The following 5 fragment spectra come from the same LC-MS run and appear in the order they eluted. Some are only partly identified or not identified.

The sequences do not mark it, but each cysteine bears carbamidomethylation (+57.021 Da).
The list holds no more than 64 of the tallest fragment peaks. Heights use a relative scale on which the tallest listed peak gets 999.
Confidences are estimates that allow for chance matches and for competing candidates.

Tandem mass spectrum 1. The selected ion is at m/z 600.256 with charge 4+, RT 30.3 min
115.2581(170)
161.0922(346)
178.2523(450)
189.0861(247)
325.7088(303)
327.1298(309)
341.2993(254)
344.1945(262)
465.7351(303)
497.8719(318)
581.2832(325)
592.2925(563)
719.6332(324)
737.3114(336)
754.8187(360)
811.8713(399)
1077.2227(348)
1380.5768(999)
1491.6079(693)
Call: STENTEDIQGCDSDKHGWYR
Certainty: 60%
Peak identities: 161.0922 [a(2)], 189.0861 [b(2)], 581.2832 [y(4)], 737.3114 [y(18)^3], 754.8187 [y(12)^2], 1380.5768 [y(11)], 1491.6079 [y(12)-17]

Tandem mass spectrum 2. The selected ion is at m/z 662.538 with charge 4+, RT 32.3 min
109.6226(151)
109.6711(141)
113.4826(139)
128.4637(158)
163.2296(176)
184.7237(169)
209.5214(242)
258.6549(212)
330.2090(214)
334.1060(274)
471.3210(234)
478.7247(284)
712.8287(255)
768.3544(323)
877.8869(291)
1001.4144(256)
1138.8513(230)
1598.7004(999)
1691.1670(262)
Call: DAM(+15.99)ICAGASGVSSCM(+15.99)GDSGGPLVCKK
Certainty: 60%
Peak identities: 334.1060 [b(3)], 712.8287 [y(13)^2], 877.8869 [y(17)^2], 1598.7004 [y(15)]

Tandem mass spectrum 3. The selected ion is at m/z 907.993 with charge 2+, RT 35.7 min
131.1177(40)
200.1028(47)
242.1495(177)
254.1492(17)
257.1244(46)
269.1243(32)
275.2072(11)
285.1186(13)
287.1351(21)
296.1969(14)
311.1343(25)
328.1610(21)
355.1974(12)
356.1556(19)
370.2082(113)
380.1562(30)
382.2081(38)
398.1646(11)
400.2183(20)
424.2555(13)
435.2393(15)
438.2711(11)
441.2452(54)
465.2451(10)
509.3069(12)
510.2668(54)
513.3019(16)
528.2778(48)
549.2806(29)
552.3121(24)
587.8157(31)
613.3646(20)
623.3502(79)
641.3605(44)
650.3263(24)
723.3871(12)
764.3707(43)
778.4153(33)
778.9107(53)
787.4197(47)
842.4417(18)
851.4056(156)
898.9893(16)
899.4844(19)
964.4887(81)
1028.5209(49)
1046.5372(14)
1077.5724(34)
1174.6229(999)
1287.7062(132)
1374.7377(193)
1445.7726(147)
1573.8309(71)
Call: LQQASLPLLSNTNCKK
Certainty: 99%
Monoisotopic mass: 1813.9720 Da
Peak identities: 200.1028 [internal-QA], 242.1495 [b(2)], 257.1244 [internal-QQ], 269.1243 [internal-QAS-18], 275.2072 [y(2)], 287.1351 [internal-QAS], 328.1610 [internal-QQA], 370.2082 [b(3)], 400.2183 [internal-QASL], 435.2393 [y(3)], 441.2452 [b(4)], 510.2668 [b(5)-18], 528.2778 [b(5)], 549.2806 [y(4)], 587.8157 [y(10)^2], 613.3646 [a(6)], 623.3502 [b(6)-18], 641.3605 [b(6)], 650.3263 [y(5)], 723.3871 [y(13)^2], 764.3707 [y(6)], 778.4153 [y(14)-18^2], 778.9107 [y(14)-17^2], 787.4197 [y(14)^2], 842.4417 [y(15)-18^2], 851.4056 [y(7)], 898.9893 [parent-18^2], 899.4844 [parent-17^2], 964.4887 [y(8)], 1077.5724 [y(9)], 1174.6229 [y(10)], 1287.7062 [y(11)], 1374.7377 [y(12)], 1445.7726 [y(13)], 1573.8309 [y(14)]

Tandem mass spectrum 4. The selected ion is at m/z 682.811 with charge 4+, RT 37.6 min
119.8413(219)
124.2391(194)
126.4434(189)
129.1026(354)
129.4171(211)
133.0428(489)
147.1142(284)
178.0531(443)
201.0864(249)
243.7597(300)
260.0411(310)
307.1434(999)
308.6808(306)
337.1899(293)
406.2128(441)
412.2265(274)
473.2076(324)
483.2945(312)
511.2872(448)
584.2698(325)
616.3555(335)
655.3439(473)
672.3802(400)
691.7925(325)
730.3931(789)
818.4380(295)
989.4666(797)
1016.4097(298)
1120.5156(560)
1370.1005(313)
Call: IKDAMICAGASGVSSCMGDSGGPLVCK
Certainty: 90%
Monoisotopic mass: 2727.2159 Da
Peak identities: 129.1026 [y(1)-18], 133.0428 [imm. C(cam)], 147.1142 [y(1)], 307.1434 [y(2)], 308.6808 [y(5)^2], 337.1899 [y(6)^2], 406.2128 [y(3)], 616.3555 [y(5)], 655.3439 [b(6)-17], 672.3802 [b(6)], 730.3931 [y(7)], 989.4666 [y(10)], 1120.5156 [y(11)]

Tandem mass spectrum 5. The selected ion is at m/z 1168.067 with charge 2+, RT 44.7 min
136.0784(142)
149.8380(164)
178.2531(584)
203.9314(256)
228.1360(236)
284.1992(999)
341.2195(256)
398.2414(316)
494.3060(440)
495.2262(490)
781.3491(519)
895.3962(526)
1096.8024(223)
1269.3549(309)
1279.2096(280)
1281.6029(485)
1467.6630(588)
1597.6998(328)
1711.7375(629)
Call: GIIINLDEGELCLNSAQCTSK
Certainty: 90%
Monoisotopic mass: 2334.1195 Da
Protein: Colipase (CLPS, A0JNQ7)
Peak identities: 228.1360 [internal-IN], 284.1992 [b(3)], 341.2195 [internal-IIN], 494.3060 [b(5)-17], 495.2262 [y(4)], 781.3491 [y(7)], 895.3962 [y(8)], 1281.6029 [y(11)], 1467.6630 [y(13)], 1711.7375 [y(15)]

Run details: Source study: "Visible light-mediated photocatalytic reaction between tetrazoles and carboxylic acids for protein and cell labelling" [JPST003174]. Protein cleavage by trypsin. Ion dissociation was performed by HCD.